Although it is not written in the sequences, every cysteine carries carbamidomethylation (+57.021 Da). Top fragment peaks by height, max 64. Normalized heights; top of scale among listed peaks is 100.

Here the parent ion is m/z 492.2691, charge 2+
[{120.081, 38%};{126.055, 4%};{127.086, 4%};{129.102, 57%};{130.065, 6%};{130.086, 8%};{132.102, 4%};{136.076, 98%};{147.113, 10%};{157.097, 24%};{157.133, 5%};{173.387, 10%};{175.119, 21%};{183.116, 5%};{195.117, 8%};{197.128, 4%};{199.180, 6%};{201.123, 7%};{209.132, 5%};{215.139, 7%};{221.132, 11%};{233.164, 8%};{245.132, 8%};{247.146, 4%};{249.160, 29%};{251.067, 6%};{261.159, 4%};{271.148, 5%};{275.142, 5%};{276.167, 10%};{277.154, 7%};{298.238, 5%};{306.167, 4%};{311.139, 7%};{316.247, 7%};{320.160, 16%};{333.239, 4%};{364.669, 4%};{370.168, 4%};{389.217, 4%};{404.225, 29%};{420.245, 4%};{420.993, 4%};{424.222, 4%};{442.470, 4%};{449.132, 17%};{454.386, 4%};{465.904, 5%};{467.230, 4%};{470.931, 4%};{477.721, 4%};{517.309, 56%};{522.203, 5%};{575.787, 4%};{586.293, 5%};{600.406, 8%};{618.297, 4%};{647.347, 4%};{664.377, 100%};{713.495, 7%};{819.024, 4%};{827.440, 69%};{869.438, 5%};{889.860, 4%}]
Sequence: [+43.0058]-LYFLQTR
Confidence: 0.85
Modified residues: carbamylation on the N-terminus | Precursor mass error: +0.0 ppm | Intensity explained: 66% | Bonds covered: 6 of 6 | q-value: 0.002 | Stretches of unproven order: none
Peak identities: immonium F at 120.081, a1 at 129.102, immonium Y at 136.076, b1 at 157.097, y1 at 175.119, int(FL-CO) at 233.164, int(FL) at 261.159, y2 at 276.167, int(YF) at 311.139, b2 at 320.160, int(FLQ) at 389.217, y3 at 404.225, int(YFL) at 424.222, b3 at 467.230, y4 at 517.309, y5-NH3 at 647.347, y5 at 664.377, y6 at 827.440

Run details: Fecal microbes isolated by differential centrifugation; triflic acid protein extraction, reduction, alkylation, trypsin digestion (or FP-probe streptavidin enrichment); C18 desalting; 4 h nano C18 gradient; Orbitrap Fusion DDA, MS1 120K, MS2 30K. Sample conditions: organism: human gut microbiota; material: fecal microbes (stool). Enzyme used for proteolysis: trypsin. Peptides were fragmented with HCD and the spectra were recorded on Orbitrap Fusion.